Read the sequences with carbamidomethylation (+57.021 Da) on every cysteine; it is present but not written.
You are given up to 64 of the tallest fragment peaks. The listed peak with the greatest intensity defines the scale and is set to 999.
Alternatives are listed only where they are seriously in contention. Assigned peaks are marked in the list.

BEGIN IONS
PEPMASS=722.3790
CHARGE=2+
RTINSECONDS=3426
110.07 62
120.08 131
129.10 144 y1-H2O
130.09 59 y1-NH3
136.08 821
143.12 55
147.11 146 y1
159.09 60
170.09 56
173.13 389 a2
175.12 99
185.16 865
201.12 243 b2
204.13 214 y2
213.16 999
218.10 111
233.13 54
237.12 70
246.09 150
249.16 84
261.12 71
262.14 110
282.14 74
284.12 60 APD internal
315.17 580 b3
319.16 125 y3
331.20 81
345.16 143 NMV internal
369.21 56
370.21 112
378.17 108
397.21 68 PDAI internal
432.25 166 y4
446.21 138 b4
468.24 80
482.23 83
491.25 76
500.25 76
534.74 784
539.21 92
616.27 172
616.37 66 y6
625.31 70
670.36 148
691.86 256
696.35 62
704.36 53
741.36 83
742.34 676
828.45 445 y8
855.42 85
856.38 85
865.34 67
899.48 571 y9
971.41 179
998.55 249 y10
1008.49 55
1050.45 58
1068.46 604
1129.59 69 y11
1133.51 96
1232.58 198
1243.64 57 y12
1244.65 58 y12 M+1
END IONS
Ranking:
1. SLNMVAPDAILDGK [99%]
Mods: none; Formula: C62H106N16O21S; Calculated mass: 1442.7439 Da; Precursor mass error: -0.3 ppm; Intensity explained: 32%; Bond coverage: 10 of 13; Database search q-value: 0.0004; Measured neutral mass: 1442.743 Da; Residues the ladder does not order: S1-L2, P7-D8, A9-I10

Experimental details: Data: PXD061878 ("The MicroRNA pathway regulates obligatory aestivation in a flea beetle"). Material from Psylliodes chrysocephalus was analysed. The sample: material: whole body, adult females (pool of 4). Proteolysis was carried out with trypsin. These are HCD spectra acquired on Q Exactive.